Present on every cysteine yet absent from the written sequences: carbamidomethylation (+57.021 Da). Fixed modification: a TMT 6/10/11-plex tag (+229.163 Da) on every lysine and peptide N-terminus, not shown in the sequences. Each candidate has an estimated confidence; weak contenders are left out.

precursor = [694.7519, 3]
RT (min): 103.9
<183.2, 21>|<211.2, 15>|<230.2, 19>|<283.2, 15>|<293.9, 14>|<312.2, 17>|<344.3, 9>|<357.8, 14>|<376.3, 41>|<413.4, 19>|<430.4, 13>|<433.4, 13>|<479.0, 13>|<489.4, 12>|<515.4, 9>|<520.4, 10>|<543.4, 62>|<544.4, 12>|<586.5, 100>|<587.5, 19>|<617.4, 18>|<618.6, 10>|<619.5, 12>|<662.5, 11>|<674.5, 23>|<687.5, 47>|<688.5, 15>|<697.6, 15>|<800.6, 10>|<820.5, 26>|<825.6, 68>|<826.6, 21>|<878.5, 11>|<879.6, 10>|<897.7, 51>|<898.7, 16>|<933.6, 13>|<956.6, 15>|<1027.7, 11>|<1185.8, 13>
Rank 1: ISLPGQMAGTPITPLK
Reliability: near certain, 99%
PTMs: only the fixed ones; Molecular formula: C89[13C]8H166N20[15N]2O25S; Calculated mass: 2081.2324 Da; Error: +0.7 ppm; Cleavages seen: 12 of 15; Observed mass: 2081.234 Da
Matched peaks:
- y1, 376.3
- y2, 489.4
- y3, 586.5
- y3 2+, 293.9
- y4, 687.5
- y4 2+, 344.3
- y5, 800.6
- y6, 897.7
- b2, 430.4
- b3, 543.4
- b5, 697.6
- b6, 825.6
- b7, 956.6
- b7 2+, 479.0
- b8, 1027.7
- b10, 1185.8
- a3, 515.4
- b6 2+ or b2-NH3, 413.4
- b3 M+1, 544.4
- y3 M+1, 587.5
- y4 M+1, 688.5
- b6 M+1, 826.6
- y6 M+1, 898.7

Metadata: Sample organism: Homo sapiens. Peptides were generated by digestion with trypsin. MS2 spectra: HCD, acquired on Orbitrap Fusion. Fragment masses are of low resolution, good to about 0.5 m/z.